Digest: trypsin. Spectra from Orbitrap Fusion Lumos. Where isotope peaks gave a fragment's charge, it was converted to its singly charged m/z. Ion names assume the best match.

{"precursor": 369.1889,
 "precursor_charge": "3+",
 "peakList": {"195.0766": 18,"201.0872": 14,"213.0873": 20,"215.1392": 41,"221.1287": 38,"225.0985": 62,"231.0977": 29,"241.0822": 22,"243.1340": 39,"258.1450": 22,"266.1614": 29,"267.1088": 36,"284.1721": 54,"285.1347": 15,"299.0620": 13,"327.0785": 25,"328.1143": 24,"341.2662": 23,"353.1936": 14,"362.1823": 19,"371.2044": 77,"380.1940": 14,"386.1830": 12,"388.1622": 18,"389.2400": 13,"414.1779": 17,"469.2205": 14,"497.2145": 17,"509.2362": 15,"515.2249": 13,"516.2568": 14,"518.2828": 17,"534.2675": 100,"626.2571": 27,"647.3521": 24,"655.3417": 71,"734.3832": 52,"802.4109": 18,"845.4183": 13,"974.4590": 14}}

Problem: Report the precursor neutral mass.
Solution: 1104.545 Da, calculated as (m/z − 1.00728) × 3.

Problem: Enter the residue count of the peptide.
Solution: It has 9 residues.

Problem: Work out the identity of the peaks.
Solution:
534.2675	y4
371.2044	y3
284.1721	y2
734.3832	y6
215.1392	a2
243.1340	b2
266.1614	y2-H2O
647.3521	y5
388.1622	int. YSH
516.2568	y4-H2O
353.1936	y3-H2O
974.4590	y8-H2O
845.4183	y7-H2O

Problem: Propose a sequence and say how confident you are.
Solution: IEESLYSHK (near certain, 99%)

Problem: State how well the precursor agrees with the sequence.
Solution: Calculation gives m/z 369.1890, hence an error of -0.2 ppm.